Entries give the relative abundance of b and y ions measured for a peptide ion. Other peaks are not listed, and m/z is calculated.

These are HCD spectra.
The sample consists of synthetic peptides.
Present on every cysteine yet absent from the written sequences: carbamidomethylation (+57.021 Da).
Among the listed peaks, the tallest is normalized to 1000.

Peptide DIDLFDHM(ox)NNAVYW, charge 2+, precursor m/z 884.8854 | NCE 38
205.097 ... 1000 <y1>
368.160 ... 640 <y2>
344.145 ... 560 <b3>
229.118 ... 360 <b2>
856.384 ... 200 <b7>
1003.419 ... 150 <b8>
457.229 ... 130 <b4>
1302.542 ... 130 <b11>
1231.505 ... 110 <b10>
651.775 ... 60 <b11^2>
604.298 ... 50 <b5>
719.325 ... 50 <b6>
1117.462 ... 50 <b9>
1401.610 ... 30 <b12>
616.256 ... 20 <b10^2>

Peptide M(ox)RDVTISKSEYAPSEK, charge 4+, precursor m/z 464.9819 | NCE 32
460.240 ... 1000 <y4>
518.239 ... 440 <b4>
230.624 ... 380 <y4^2>
563.275 ... 350 <y10^2>
910.415 ... 340 <y8>
619.287 ... 310 <b5>
363.187 ... 280 <y3>
732.371 ... 230 <b6>
582.290 ... 220 <b10^2>
419.171 ... 200 <b3>
619.817 ... 190 <y11^2>
147.113 ... 180 <y1>
310.147 ... 150 <b5^2>
531.277 ... 150 <y5>
455.711 ... 140 <y8^2>
276.155 ... 110 <y2>
819.403 ... 100 <b7>
519.759 ... 90 <y9^2>
823.383 ... 90 <y7>
663.822 ... 80 <b11^2>
670.341 ... 80 <y12^2>
694.341 ... 80 <y6>
1125.542 ... 50 <y10>
1038.510 ... 30 <y9>
210.089 ... 20 <b3^2>
474.253 ... 20 <b8^2>
517.769 ... 20 <b9^2>
947.498 ... 20 <b8>

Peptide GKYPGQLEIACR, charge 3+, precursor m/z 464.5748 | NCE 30
519.271 ... 1000 <y4>
648.313 ... 780 <y5>
406.187 ... 740 <y3>
631.320 ... 370 <b6>
761.397 ... 260 <y6>
175.119 ... 160 <y1>
186.124 ... 160 <b2>
335.150 ... 150 <y2>
349.187 ... 130 <b3>
744.404 ... 110 <b7>
522.269 ... 90 <y9^2>
873.446 ... 90 <b8>
503.261 ... 70 <b5>
372.706 ... 60 <b7^2>
260.139 ... 50 <y4^2>
316.164 ... 50 <b6^2>
437.227 ... 40 <b8^2>
603.800 ... 30 <y10^2>
946.477 ... 30 <y8>
203.597 ... 20 <y3^2>
252.134 ... 10 <b5^2>

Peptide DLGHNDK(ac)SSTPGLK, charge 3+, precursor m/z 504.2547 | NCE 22
641.823 ... 1000 <y12^2>
689.383 ... 500 <y7>
411.691 ... 290 <b7^2>
602.351 ... 280 <y6>
414.271 ... 180 <y4>
455.207 ... 180 <b8^2>
229.118 ... 120 <b2>
515.319 ... 90 <y5>
822.374 ... 80 <b7>
652.269 ... 60 <b6>
345.195 ... 40 <y7^2>
430.248 ... 40 <y8^2>
909.406 ... 30 <b8>
147.113 ... 20 <y1>
487.761 ... 20 <y9^2>
537.242 ... 20 <b5>
698.365 ... 20 <y13^2>
207.639 ... 10 <y4^2>
301.679 ... 10 <y6^2>
423.199 ... 10 <b4>
498.723 ... 10 <b9^2>
613.312 ... 10 <y11^2>
859.488 ... 10 <y8>
1088.558 ... 10 <y10>

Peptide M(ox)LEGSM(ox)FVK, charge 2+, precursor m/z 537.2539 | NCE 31
813.381 ... 1000 <y7>
684.339 ... 760 <y6>
261.127 ... 470 <b2>
147.113 ... 280 <y1>
390.169 ... 260 <b3>
926.465 ... 220 <y8>
393.250 ... 140 <y3>
246.181 ... 110 <y2>
627.317 ... 90 <y5>
540.285 ... 60 <y4>
463.736 ... 30 <y8^2>
681.258 ... 30 <b6>

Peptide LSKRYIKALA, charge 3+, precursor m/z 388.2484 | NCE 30
525.327 ... 1000 <y9^2>
480.803 ... 740 <b8^2>
481.811 ... 240 <y8^2>
203.139 ... 210 <y2>
445.285 ... 150 <b7^2>
648.383 ... 80 <b5>
201.123 ... 70 <b2>
402.271 ... 50 <y4>
761.467 ... 50 <b6>
537.345 ... 40 <b9^2>
274.176 ... 20 <y3>
381.237 ... 20 <b6^2>
417.763 ... 20 <y7^2>
889.562 ... 20 <b7>
960.599 ... 20 <b8>

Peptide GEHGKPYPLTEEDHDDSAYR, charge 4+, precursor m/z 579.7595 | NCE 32
669.266 ... 1000 <y11^2>
774.334 ... 850 <y13^2>
726.305 ... 740 <y6>
725.808 ... 460 <y12^2>
516.558 ... 370 <y13^3>
769.363 ... 310 <b7>
496.251 ... 290 <y4>
611.278 ... 270 <y5>
385.185 ... 240 <b7^2>
727.333 ... 210 <b13^2>
432.186 ... 190 <y7^2>
324.130 ... 180 <b3>
618.742 ... 180 <y10^2>
863.364 ... 180 <y7>
509.247 ... 160 <b5>
489.699 ... 150 <y8^2>
710.656 ... 150 <y18^3>
433.711 ... 140 <b8^2>
554.221 ... 120 <y9^2>
978.391 ... 110 <y8>
1107.434 ... 110 <y9>
175.119 ... 100 <y1>
303.653 ... 90 <b6^2>
381.152 ... 90 <b4>
606.299 ... 90 <b6>
904.392 ... 80 <y15^2>
1337.524 ... 70 <y11>
187.071 ... 60 <b2>
409.219 ... 60 <y3>
855.866 ... 60 <y14^2>
338.182 ... 40 <y2>
569.253 ... 40 <b15^3>
607.596 ... 40 <b16^3>
664.969 ... 40 <y17^3>
1236.476 ... 40 <y10>
603.264 ... 30 <y15^3>
605.299 ... 30 <b11^2>
530.911 ... 20 <b14^3>
1450.608 ... 20 <y12>
540.777 ... 10 <b10^2>
1547.661 ... 10 <y13>

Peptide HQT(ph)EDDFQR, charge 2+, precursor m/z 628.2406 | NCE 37
266.125 ... 1000 <b2>
450.246 ... 760 <y3>
809.342 ... 560 <y6>
175.119 ... 470 <y1>
565.273 ... 460 <y4>
680.300 ... 330 <y5>
806.235 ... 140 <b6>
303.178 ... 70 <y2>

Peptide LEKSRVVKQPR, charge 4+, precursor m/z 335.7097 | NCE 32
272.172 ... 1000 <y2>
485.301 ... 910 <y8^2>
175.119 ... 410 <y1>
400.230 ... 350 <y3>
528.325 ... 340 <y4>
549.349 ... 160 <y9^2>
366.568 ... 90 <y9^3>
136.589 ... 70 <y2^2>
243.134 ... 60 <b2>
409.582 ... 60 <y10^3>
470.801 ... 50 <b8^2>
627.394 ... 50 <y5>
264.666 ... 40 <y4^2>
441.785 ... 40 <y7^2>
726.462 ... 40 <y6>
307.685 ... 30 <b5^2>
314.200 ... 30 <y5^2>
357.219 ... 30 <b6^2>
406.753 ... 30 <b7^2>
614.362 ... 20 <b5>
713.430 ... 20 <b6>
812.499 ... 20 <b7>
323.870 ... 10 <y8^3>
356.889 ... 10 <b9^3>

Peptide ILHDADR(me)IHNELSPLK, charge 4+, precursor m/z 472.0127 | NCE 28
553.625 ... 1000 <y14^3>
761.405 ... 310 <y13^2>
591.320 ... 240 <y15^3>
147.113 ... 230 <y1>
357.250 ... 220 <y3>
444.282 ... 200 <y4>
443.562 ... 180 <b11^3>
664.839 ... 170 <b11^2>
543.296 ... 100 <b9^2>
557.366 ... 100 <y5>
703.891 ... 100 <y12^2>
227.175 ... 80 <b2>
400.548 ... 80 <b10^3>
507.939 ... 70 <y13^3>
764.897 ... 70 <b13^2>
600.318 ... 60 <b10^2>
668.373 ... 60 <y11^2>
542.618 ... 50 <b14^3>
686.408 ... 50 <y6>
260.197 ... 40 <y2>
364.234 ... 40 <b3>
721.381 ... 40 <b12^2>
510.267 ... 20 <b13^3>
610.859 ... 20 <y10^2>
800.451 ... 20 <y7>
813.423 ... 20 <b14^2>
829.934 ... 20 <y14^2>
179.128 ... 10 <y3^2>
469.597 ... 10 <y12^3>
948.526 ... 10 <b8>

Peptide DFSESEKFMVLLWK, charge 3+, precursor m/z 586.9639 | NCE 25
748.895 ... 1000 <y12^2>
263.103 ... 145 <b2>
640.857 ... 116 <y10^2>
705.378 ... 101 <y11^2>
658.429 ... 87 <y5>
559.360 ... 72 <y4>
333.192 ... 43 <y2>
446.276 ... 43 <y3>
789.469 ... 43 <y6>
970.415 ... 43 <b8>
936.538 ... 29 <y7>
1101.456 ... 29 <b9>
147.113 ... 14 <y1>
350.135 ... 14 <b3>

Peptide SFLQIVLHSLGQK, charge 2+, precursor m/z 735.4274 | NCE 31
881.520 ... 1000 <y8>
235.108 ... 860 <b2>
994.604 ... 790 <y9>
782.452 ... 640 <y7>
669.368 ... 550 <y6>
618.377 ... 480 <y11^2>
348.192 ... 400 <b3>
476.250 ... 390 <b4>
1122.663 ... 380 <y10>
532.309 ... 350 <y5>
561.835 ... 230 <y10^2>
589.334 ... 220 <b5>
332.193 ... 210 <y3>
147.113 ... 150 <y1>
1235.747 ... 150 <y11>
445.277 ... 130 <y4>
688.403 ... 110 <b6>
938.546 ... 70 <b8>
1323.742 ... 70 <b12>
691.911 ... 60 <y12^2>
1195.683 ... 60 <b11>
497.806 ... 50 <y9^2>
1025.578 ... 50 <b9>
275.171 ... 40 <y2>
801.487 ... 30 <b7>
1138.662 ... 30 <b10>